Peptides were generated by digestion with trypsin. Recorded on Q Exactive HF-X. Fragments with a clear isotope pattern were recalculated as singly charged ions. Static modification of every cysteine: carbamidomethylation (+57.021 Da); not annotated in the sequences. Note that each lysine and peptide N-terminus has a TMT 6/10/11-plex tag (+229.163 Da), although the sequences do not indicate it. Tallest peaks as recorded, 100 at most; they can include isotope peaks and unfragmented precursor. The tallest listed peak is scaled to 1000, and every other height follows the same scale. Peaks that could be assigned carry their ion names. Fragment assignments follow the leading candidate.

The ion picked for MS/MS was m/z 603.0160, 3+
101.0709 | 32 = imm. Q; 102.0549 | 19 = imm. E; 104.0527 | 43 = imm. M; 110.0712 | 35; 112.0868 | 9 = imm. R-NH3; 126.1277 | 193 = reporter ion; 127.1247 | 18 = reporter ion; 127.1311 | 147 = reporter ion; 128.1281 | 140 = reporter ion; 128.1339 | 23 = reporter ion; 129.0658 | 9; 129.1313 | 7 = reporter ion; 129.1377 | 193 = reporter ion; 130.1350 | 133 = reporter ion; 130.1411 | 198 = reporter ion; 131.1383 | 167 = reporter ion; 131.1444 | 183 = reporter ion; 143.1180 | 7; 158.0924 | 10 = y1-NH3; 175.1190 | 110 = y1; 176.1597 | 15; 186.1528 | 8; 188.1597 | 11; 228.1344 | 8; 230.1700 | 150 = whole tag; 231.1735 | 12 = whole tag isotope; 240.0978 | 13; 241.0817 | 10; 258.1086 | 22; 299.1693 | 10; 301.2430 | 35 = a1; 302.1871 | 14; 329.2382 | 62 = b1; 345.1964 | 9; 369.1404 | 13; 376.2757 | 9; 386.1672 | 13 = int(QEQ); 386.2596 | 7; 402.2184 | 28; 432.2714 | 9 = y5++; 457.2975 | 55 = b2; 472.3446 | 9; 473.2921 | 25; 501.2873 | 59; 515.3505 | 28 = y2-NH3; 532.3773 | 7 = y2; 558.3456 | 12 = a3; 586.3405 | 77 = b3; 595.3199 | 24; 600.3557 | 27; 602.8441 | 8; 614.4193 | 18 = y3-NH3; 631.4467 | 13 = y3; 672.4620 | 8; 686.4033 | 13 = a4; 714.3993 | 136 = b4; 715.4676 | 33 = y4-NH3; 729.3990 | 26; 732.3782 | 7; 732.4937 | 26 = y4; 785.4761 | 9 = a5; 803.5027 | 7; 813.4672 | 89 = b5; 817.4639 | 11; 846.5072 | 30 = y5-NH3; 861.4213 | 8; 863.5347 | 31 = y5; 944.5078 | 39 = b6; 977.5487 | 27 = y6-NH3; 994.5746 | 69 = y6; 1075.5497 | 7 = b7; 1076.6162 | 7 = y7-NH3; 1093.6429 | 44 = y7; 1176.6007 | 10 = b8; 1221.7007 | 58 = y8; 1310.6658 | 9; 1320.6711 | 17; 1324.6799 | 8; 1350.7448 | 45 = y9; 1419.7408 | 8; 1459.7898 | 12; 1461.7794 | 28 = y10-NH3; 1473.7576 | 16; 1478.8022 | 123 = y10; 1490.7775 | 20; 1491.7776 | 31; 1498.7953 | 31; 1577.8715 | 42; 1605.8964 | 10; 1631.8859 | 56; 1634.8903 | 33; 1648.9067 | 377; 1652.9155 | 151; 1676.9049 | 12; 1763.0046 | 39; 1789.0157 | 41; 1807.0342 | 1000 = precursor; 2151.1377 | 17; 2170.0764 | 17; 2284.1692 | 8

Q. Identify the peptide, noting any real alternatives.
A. VQEQVMMTVKR (confident)

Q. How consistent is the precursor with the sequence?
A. The expected m/z is 603.0160, making the error 0.0 ppm.